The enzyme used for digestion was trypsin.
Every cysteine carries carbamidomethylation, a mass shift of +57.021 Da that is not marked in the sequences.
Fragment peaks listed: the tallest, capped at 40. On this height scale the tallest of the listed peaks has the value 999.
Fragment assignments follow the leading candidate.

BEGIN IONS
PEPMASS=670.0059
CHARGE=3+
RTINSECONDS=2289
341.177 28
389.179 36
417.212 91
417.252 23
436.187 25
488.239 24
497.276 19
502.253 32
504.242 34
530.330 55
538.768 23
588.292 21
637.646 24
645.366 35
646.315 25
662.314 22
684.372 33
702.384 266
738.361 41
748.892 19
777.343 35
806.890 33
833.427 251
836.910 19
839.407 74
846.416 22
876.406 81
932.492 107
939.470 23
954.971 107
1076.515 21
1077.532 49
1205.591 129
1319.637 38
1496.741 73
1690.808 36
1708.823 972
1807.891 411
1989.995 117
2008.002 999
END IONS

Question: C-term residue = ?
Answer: R (arginine).

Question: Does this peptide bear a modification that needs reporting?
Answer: No.

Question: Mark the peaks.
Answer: y3+ +NKR 417.25, y4+ +L 530.33, y5+ +D 645.37, y6+ +G 702.38, y7+ +M 833.43, y7++ 417.21, y8+ +V 932.49, y11+ +TGD 1205.59, y13+ +KY 1496.74, y13++ 748.89, y15+ +PD 1708.82, y16+ +V 1807.89, y17++ +T 954.97, b10+ 1076.52, b10++ 538.77, b11++ +V 588.29, y6-H2O+ 684.37, y15-H2O+ 1690.81, y15-NH3++ 846.42, p+ 2008.00, int. PDKY 504.24, int. PDKYTG 662.31

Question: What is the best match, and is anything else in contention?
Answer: VTVPDKYTGDVMGDLNKR
How sure: 0.99

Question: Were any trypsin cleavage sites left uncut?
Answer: It contains 2, located after K6 and K17.

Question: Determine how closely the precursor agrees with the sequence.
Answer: The expected m/z is 670.0105, making the error -6.8 ppm.

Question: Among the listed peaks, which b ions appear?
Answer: b10 and b11.

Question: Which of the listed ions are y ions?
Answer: y3, y4, y5, y6, y7, y8, y11, y13, y15, y16 and y17.